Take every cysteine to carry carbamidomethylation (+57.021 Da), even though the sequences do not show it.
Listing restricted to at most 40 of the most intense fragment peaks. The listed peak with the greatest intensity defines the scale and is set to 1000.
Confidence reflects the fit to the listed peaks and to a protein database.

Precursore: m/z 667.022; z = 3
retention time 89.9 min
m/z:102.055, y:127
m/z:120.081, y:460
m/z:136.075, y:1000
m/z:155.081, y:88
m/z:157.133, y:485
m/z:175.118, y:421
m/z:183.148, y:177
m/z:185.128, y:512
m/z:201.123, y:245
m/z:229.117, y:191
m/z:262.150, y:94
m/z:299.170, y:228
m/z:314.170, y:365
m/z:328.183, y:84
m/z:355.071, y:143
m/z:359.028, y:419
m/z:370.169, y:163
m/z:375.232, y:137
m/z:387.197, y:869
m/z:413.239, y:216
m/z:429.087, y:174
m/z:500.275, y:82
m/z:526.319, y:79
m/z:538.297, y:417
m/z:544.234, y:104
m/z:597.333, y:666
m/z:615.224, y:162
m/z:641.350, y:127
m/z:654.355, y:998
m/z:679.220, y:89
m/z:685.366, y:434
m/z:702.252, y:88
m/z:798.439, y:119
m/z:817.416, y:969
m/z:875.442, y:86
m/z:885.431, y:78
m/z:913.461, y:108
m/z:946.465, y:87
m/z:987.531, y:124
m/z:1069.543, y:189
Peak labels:
* 136.075 = Y immonium
* 654.355 = y6
* 817.416 = y7
* 387.197 = y3
* 597.333 = y5
* 185.128 = b2
* 157.133 = a2
* 175.118 = y1
* 314.170 = b3
* 201.123 = int. EV-CO
* 299.170 = y5^2+
* 413.239 = b4
* 229.117 = int. EV
* 1069.543 = b11
* 370.169 = y3-NH3
* 641.350 = b6
* 102.055 = E immonium
* 987.531 = y9
* 155.081 = int. GP
* 328.183 = int. VLD
* 526.319 = b5
Interpretation: ALEVLDLGSNGLYGPIPDR
How sure: 99%
Share of listed intensity explained: 70%; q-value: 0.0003; Taxon: Marchantia polymorpha; Measured neutral mass: 1998.044 Da

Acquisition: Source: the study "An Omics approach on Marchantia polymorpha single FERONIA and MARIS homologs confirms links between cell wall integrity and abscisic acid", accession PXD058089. The biological material was derived from Marchantia polymorpha. Recorded for this sample: run type: fraction series; material: thallus with rhizoids; pooled conditions: Tak-1, Tak-2, Mpfer-1, Mpmri-1; extract: strong cation exchange fractionation; fraction: SCX fraction 5. Digest: trypsin. Recorded with HCD fragmentation (instrument: Q Exactive Plus).